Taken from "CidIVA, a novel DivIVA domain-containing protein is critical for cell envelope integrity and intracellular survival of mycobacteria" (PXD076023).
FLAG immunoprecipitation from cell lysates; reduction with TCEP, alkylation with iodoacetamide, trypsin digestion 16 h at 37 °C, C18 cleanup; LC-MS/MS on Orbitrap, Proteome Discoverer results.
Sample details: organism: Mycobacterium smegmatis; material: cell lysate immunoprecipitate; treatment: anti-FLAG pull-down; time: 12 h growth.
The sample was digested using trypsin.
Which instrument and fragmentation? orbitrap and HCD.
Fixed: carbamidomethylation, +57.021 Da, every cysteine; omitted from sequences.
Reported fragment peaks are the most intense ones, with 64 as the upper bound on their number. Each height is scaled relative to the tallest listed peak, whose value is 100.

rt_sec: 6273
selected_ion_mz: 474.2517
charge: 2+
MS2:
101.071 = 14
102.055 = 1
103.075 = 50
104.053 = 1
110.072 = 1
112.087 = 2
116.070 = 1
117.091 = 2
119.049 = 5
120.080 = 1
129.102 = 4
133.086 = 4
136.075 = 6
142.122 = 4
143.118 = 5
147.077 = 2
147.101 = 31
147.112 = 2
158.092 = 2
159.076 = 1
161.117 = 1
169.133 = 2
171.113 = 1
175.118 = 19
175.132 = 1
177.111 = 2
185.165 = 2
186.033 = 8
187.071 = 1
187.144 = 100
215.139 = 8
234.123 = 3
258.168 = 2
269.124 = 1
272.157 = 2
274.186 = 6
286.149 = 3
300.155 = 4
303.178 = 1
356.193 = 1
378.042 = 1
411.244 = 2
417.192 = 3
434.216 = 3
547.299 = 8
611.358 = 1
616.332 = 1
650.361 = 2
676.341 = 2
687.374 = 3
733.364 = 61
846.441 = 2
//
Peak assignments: 101.071: imm(Q), 102.055: imm(E), 104.053: imm(M), 112.087: imm(R-NH3), 143.118: internal IG-CO, 158.092: y1-NH3, 159.076: internal GE-CO, 171.113: internal IG, 175.118: y1, 187.071: internal GE, 187.144: a2, 215.139: b2, 272.157: b3, 286.149: y2-NH3, 300.155: internal IGE, 303.178: y2, 417.192: y3-NH3, 434.216: y3, 547.299: y4, 676.341: y5, 733.364: y6, 846.441: y7
Call: TIGELMQR
Confidence: 99%
Runners-up: nothing close
Monoisotopic mass: 946.4906 Da
Precursor mass error: -1.8 ppm
Share of listed intensity explained: 62%
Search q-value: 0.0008
Neutral mass: 946.489 Da
Order taken from the database: none